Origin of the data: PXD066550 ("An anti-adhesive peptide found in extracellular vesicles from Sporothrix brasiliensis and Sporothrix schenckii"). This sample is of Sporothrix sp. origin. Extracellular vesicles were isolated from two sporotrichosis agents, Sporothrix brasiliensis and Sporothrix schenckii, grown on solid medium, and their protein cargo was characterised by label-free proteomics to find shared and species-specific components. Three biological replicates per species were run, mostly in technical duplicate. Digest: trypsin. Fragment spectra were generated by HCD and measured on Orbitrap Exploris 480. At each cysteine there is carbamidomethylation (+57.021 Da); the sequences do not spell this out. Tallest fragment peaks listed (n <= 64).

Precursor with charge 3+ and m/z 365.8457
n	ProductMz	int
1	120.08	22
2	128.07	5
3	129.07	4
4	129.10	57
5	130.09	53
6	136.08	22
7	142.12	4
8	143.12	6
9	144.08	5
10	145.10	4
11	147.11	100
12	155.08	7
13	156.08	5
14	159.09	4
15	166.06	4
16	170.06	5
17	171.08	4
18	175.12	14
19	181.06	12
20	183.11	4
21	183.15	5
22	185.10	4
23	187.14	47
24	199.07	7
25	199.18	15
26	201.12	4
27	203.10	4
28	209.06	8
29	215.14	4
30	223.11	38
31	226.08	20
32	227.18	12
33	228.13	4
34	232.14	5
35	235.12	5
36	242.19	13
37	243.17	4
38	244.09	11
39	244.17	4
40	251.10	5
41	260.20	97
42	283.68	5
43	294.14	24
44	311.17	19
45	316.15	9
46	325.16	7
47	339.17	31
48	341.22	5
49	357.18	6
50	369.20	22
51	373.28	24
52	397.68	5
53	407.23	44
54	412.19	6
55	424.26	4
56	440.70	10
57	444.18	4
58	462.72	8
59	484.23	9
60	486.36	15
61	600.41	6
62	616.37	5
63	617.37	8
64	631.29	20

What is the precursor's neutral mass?
1094.515 Da, where the mass equals 3 times (m/z − 1.00728).

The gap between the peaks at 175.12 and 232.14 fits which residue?
Here the gap is 57.02, a match for glycine (G) with its residue mass of 57.02.

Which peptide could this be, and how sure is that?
{"TISYFDHGR": 0.99}

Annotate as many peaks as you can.
120.08 -> immonium F | 136.08 -> immonium Y | 175.12 -> y1 | 185.10 -> y3++ | 187.14 -> a2 | 215.14 -> b2 | 232.14 -> y2 | 316.15 -> y5++ | 369.20 -> y3 | 397.68 -> y6++ | 484.23 -> y4 | 631.29 -> y5